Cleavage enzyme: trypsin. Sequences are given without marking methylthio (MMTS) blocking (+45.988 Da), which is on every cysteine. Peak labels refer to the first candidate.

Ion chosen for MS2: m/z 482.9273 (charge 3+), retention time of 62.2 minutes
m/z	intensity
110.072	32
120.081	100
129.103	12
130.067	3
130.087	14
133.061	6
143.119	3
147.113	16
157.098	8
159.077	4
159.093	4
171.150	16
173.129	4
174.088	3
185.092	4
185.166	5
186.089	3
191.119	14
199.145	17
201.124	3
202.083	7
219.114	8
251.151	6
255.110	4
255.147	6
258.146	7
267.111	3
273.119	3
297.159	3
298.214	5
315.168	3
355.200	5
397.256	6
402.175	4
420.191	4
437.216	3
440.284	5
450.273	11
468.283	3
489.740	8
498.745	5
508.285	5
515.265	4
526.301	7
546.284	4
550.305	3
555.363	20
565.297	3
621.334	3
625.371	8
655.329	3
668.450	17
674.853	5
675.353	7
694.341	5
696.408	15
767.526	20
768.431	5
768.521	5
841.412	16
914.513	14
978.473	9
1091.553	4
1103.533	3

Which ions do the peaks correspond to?
y1 +K 147.113
y3 +HI 397.256
y4 +E 526.301
y5 +V 625.371
y6 +A 696.408
y8 +FA 914.513
b2 +FA 219.114
b4 +NS 420.191
y1-H2O 129.103
y1-NH3 130.087
y4-H2O 508.285
b4-H2O 402.175
b5-H2O 515.265
a2 191.119
SI-CO internal 173.129
NS-CO internal 174.088
AN internal 186.089
SI internal 201.124
NS internal 202.083
HI internal 251.151
ANS-H2O internal 255.110
EH internal 267.111
ANS internal 273.119
NSI-H2O internal 297.159
NSI internal 315.168
AVEH internal 437.216
H immonium 110.072
F immonium 120.081

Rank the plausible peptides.
FANSIFAAVEHIK [99%]

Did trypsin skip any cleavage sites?
No.